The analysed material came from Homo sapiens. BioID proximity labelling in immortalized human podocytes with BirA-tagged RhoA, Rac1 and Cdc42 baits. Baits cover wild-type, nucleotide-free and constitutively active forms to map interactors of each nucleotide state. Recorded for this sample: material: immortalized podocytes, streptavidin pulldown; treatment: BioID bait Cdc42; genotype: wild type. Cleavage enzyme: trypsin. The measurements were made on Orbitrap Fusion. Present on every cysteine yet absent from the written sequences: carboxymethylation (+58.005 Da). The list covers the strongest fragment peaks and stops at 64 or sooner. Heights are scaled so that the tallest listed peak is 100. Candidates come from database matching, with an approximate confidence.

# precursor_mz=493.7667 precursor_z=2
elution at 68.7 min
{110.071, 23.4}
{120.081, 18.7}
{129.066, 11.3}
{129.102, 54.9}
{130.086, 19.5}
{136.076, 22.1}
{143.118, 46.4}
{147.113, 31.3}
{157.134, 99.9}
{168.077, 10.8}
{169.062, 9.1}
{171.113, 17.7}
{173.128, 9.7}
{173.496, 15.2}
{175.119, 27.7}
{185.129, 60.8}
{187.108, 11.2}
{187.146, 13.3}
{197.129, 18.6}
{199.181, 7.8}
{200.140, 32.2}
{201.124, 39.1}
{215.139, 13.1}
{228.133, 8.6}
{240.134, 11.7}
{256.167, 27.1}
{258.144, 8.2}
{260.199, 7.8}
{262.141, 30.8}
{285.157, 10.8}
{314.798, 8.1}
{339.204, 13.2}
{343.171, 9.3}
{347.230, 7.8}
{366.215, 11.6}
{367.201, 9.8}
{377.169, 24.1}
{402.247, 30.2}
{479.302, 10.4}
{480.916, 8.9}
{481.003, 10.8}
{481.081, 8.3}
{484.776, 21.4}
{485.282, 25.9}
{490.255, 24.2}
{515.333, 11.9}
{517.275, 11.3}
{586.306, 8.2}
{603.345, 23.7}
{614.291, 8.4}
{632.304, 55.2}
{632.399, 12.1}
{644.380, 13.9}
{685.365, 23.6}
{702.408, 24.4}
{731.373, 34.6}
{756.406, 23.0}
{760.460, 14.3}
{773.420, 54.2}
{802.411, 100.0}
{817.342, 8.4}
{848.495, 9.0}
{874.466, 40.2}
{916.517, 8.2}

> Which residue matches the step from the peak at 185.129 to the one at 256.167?
With a residue mass of 71.037, alanine (A) matches the gap of 71.038.

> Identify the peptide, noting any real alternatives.
ALAVS(fo)DLNR - 0.90

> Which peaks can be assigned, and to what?
175.119 -> y1; 402.247 -> y3; 517.275 -> y4; 632.304 -> y5; 731.373 -> y6; 802.411 -> y7; 185.129 -> b2; 256.167 -> b3; 614.291 -> y5-H2O; 157.134 -> a2

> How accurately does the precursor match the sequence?
Theory gives m/z 493.7669; the error is then -0.4 ppm.

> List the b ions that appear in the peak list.
b2 and b3.